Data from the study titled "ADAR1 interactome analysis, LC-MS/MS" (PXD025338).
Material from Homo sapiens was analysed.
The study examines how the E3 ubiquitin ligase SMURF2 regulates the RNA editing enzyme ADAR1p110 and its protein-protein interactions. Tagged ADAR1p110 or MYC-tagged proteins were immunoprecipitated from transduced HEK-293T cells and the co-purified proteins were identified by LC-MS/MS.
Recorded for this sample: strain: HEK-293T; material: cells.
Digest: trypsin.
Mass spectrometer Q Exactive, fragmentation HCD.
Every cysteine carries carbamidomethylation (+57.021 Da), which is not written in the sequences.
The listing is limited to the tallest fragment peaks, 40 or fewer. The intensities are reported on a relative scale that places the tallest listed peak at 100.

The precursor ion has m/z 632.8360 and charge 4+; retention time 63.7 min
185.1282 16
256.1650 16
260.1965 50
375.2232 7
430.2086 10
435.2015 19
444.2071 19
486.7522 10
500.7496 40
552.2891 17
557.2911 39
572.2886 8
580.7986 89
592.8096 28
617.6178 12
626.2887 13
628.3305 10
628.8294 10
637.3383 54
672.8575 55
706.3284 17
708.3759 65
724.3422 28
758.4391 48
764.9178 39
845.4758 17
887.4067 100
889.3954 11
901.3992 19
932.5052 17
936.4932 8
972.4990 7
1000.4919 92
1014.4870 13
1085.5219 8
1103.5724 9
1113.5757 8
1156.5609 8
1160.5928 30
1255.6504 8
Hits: {"M(ox)RYVASYLLAALGGNSSPSAKDIK": "99%"}
PTMs: oxidation on M1
Elemental formula: C111H182N30O35S
Mass error: +1.8 ppm
Backbone bonds with an ion: 13 of 23
Protein: Large ribosomal subunit protein P2 (RPLP2, P05387)
Location: 1-24
Observed mass: 2527.315 Da
Residues whose order the peaks leave open: M1-S6, G14-N15, P18-K21, I23-K24
Peaks accounted for:
* 185.1282 = LA internal
* 256.1650 = LAA internal
* 260.1965 = y2
* 375.2232 = y3
* 435.2015 = b7-H2O++
* 444.2071 = b7++
* 500.7496 = b8++
* 552.2891 = y11++
* 557.2911 = b9++
* 572.2886 = y12-NH3++
* 580.7986 = y12++
* 592.8096 = b10++
* 628.3305 = b11++
* 628.8294 = y13-NH3++
* 637.3383 = y13++
* 672.8575 = y14++
* 706.3284 = b6-H2O
* 708.3759 = y15++
* 724.3422 = b6
* 758.4391 = y7
* 764.9178 = y16++
* 845.4758 = y8
* 887.4067 = b7
* 932.5052 = y9
* 936.4932 = b8-CH4SO
* 972.4990 = a8
* 1000.4919 = b8
* 1103.5724 = y11
* 1113.5757 = b9
* 1160.5928 = y12
* 1255.6504 = b11